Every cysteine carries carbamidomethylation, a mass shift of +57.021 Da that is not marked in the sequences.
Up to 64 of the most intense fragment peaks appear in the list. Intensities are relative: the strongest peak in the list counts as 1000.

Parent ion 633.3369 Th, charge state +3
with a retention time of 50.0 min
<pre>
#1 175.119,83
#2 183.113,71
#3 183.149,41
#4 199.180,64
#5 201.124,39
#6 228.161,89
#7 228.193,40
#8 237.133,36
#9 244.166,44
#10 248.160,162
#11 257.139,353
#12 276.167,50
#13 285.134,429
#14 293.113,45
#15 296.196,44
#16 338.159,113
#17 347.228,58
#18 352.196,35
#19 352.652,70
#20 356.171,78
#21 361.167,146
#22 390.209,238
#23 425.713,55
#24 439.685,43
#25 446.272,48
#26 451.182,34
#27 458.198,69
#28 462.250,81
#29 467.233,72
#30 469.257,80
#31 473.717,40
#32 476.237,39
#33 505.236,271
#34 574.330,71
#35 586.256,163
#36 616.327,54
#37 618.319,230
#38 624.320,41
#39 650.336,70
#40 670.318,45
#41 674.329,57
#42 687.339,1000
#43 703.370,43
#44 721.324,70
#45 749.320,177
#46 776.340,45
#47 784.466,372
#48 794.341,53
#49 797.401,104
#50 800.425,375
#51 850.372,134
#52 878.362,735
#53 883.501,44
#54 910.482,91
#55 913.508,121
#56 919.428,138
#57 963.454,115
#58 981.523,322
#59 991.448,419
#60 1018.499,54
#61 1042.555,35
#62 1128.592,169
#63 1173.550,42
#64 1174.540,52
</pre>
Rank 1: PQVHIQM(+15.99)TYPLQGLTR - 85%
Error: +0.5 ppm; Share of listed intensity explained: 11%; Cleavages seen: 9 of 15; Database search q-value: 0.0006; Source protein: Cell adhesion molecule 1 (CADM1, Q9BY67); Taxon: Homo sapiens
Assigned peaks:
<pre>
#1 175.119,83 y1
#2 183.113,71 n/a
#3 183.149,41 n/a
#4 199.180,64 n/a
#5 201.124,39 n/a
#6 228.161,89 n/a
#7 228.193,40 n/a
#8 237.133,36 n/a
#9 244.166,44 n/a
#10 248.160,162 n/a
#11 257.139,353 n/a
#12 276.167,50 y2
#13 285.134,429 n/a
#14 293.113,45 n/a
#15 296.196,44 n/a
#16 338.159,113 n/a
#17 347.228,58 n/a
#18 352.196,35 b6^2
#19 352.652,70 n/a
#20 356.171,78 n/a
#21 361.167,146 n/a
#22 390.209,238 n/a
#23 425.713,55 b7^2
#24 439.685,43 n/a
#25 446.272,48 y4
#26 451.182,34 n/a
#27 458.198,69 n/a
#28 462.250,81 b4
#29 467.233,72 b8-H2O^2
#30 469.257,80 n/a
#31 473.717,40 n/a
#32 476.237,39 b8^2
#33 505.236,271 n/a
#34 574.330,71 y5
#35 586.256,163 n/a
#36 616.327,54 n/a
#37 618.319,230 n/a
#38 624.320,41 n/a
#39 650.336,70 n/a
#40 670.318,45 n/a
#41 674.329,57 n/a
#42 687.339,1000 n/a
#43 703.370,43 n/a
#44 721.324,70 n/a
#45 749.320,177 n/a
#46 776.340,45 n/a
#47 784.466,372 y7
#48 794.341,53 n/a
#49 797.401,104 n/a
#50 800.425,375 n/a
#51 850.372,134 n/a
#52 878.362,735 n/a
#53 883.501,44 n/a
#54 910.482,91 n/a
#55 913.508,121 n/a
#56 919.428,138 n/a
#57 963.454,115 n/a
#58 981.523,322 n/a
#59 991.448,419 n/a
#60 1018.499,54 n/a
#61 1042.555,35 n/a
#62 1128.592,169 n/a
#63 1173.550,42 n/a
#64 1174.540,52 n/a
</pre>

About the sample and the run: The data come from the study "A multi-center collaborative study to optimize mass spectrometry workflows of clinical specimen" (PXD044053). Sample origin: Homo sapiens. Peptides were produced with trypsin as the protease. Fragment ions were generated by HCD.